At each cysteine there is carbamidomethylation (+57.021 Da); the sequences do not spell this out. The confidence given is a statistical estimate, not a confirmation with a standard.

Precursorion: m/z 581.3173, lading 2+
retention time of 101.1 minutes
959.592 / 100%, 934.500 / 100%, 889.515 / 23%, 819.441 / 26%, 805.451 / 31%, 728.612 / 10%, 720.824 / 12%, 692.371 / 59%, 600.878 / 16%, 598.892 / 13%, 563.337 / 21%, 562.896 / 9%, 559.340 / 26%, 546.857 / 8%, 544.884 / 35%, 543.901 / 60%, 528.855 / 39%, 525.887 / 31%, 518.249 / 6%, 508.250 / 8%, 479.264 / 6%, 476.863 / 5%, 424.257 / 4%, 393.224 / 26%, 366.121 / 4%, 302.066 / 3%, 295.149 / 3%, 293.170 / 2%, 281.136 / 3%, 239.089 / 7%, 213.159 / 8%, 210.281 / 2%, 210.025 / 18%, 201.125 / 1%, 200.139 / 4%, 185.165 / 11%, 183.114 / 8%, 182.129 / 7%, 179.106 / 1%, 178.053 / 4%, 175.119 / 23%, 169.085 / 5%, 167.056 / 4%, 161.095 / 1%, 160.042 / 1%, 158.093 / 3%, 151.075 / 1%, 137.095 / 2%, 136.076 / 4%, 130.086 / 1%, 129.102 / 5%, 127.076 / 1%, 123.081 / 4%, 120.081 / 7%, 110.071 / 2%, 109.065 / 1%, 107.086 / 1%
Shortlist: {"QVEIALDFAR": 0.99}
Calculated mass: 1160.6190 Da
Bonds covered: 6 of 9
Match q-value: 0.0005
From protein: Protein kinase domain-containing protein (CHLRE_03g168150v5, A0A2K3DWW9)
Order not shown by the fragments: Q1-V2, A5-L6, F8-A9
Assignments:
120.081  immonium F
158.093  y1-NH3
175.119  y1
200.139  a2
393.224  y3
508.250  y4
692.371  y6
805.451  y7
934.500  y8

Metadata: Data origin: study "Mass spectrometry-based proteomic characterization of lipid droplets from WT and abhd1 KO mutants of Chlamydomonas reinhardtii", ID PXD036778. Species: Chlamydomonas reinhardtii. The sample: material: isolated lipid droplets; treatment: nitrogen starvation; genotype: wild type. Peptides were produced with trypsin as the protease. For these measurements the instrument was Q Exactive HF.